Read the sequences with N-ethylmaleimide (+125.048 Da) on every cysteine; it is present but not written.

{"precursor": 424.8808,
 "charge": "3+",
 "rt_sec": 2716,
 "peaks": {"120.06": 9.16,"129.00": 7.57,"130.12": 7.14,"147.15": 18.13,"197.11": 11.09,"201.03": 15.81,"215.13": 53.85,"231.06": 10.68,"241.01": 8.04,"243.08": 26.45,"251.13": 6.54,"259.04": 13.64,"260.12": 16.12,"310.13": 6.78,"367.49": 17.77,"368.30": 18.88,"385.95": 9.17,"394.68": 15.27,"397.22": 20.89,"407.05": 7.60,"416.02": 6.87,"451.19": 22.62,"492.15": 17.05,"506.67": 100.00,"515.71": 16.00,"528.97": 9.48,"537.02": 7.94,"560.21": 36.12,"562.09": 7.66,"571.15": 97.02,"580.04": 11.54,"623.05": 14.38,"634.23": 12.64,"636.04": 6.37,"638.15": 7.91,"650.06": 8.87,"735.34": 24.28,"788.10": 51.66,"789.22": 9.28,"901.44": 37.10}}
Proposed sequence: LEELCYHLK (very high)
Molecular formula: C58H89N13O17S
Error: -1.1 ppm
Intensity explained: 35%
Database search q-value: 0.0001
Identified fragments: 147.15: y1, 260.12: y2, 397.22: y3, 560.21: y4, 394.68: y5++, 901.44: y6, 451.19: y6++, 515.71: y7++, 580.04: y8++, 129.00: y1-H2O, 215.13: a2, 243.08: b2 or b4++

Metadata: Protease for the digest: trypsin. Fragment spectra were generated by HCD and measured on Orbitrap Fusion Lumos. Expect fragment mass errors of up to 0.5 m/z.